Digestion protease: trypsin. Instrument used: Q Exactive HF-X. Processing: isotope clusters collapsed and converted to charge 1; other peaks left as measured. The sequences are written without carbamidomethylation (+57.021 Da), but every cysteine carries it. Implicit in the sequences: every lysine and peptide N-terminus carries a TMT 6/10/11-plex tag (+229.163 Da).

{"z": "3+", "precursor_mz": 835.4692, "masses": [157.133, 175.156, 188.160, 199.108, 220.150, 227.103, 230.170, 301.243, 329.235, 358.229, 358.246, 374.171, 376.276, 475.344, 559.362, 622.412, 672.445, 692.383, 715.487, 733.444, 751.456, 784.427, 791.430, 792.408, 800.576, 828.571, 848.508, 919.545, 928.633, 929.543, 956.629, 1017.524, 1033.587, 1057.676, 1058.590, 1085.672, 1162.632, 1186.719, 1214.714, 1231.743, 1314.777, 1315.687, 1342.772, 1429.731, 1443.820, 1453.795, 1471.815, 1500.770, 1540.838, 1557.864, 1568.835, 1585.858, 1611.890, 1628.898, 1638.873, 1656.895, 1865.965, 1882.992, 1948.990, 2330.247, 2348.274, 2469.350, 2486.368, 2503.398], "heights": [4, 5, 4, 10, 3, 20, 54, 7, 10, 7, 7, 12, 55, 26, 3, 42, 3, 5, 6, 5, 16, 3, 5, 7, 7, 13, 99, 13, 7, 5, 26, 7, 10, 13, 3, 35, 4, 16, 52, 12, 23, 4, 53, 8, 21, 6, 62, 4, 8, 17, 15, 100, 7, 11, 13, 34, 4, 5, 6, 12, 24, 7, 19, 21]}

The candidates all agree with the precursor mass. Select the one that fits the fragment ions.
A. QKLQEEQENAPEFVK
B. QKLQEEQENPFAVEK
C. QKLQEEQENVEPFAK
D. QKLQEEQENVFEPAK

Option A.

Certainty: 99%
Peak identities: 376.276 y(1), 475.344 y(2), 622.412 y(3), 751.456 y(4), 848.508 y(5), 919.545 y(6), 1033.587 y(7), 1162.632 y(8), 358.229 b(1), 715.487 b(2), 358.246 b(2)²⁺, 828.571 b(3), 956.629 b(4), 1085.672 b(5), 1214.714 b(6), 1342.772 b(7), 1471.815 b(8), 1585.858 b(9), 1656.895 b(10), 1882.992 b(12), 733.444 y(4)-H2O, 1453.795 b(8)-H2O, 1568.835 b(9)-NH3, 784.427 b(9)-H2O²⁺, 1638.873 b(10)-H2O, 1865.965 b(12)-NH3, 800.576 a(3), 928.633 a(4), 1057.676 a(5), 1186.719 a(6), 1314.777 a(7), 1443.820 a(8), 1557.864 a(9), 1628.898 a(10), 199.108 int PE-CO, 227.103 int PE, 374.171 int PEF, 230.170 tag ion